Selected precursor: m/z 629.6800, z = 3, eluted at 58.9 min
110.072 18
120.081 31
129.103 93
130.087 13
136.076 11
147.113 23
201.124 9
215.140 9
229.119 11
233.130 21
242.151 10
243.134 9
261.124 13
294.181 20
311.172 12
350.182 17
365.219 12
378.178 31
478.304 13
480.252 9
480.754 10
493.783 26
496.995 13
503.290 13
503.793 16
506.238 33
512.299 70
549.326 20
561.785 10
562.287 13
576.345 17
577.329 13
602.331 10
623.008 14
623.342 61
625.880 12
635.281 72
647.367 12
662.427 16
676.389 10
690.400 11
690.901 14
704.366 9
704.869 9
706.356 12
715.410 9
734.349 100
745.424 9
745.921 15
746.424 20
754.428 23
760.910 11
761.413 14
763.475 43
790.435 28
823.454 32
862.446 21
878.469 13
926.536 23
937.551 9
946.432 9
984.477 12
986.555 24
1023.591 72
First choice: LQHQ(deam)EVKPYTLALAFK
Est. probability: 60%
Other contenders: LQ(deam)HQEVKPYTLALAFK, probability 20%; LQHQEVKPYTLALAFK isolated at M+1, probability 10%
Protein's organism: Homo sapiens
Observed mass: 1886.018 Da
Fragment matches for the leading candidate: 147.113: y1 +K, 294.181: y2 +F, 365.219: y3 +A, 478.304: y4 +L, 662.427: y6 +LA, 763.475: y7 +T, 926.536: y8 +Y, 1023.591: y9 +P, 512.299: y9++, 576.345: y10++ +K, 625.880: y11++ +V, 690.400: y12++ +E, 823.454: y14++ +HQ(deam), 242.151: b2 +LQ, 129.103: y1-H2O, 130.087: y1-NH3, 503.290: y9-H2O++, 745.921: y13-H2O++, 878.469: y15-H2O++, 110.072: immonium H, 120.081: immonium F, 136.076: immonium Y, 690.901: y12++ isotope, 746.424: y13-H2O++ isotope

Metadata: Sample origin: Homo sapiens. Which fragmentation method? HCD.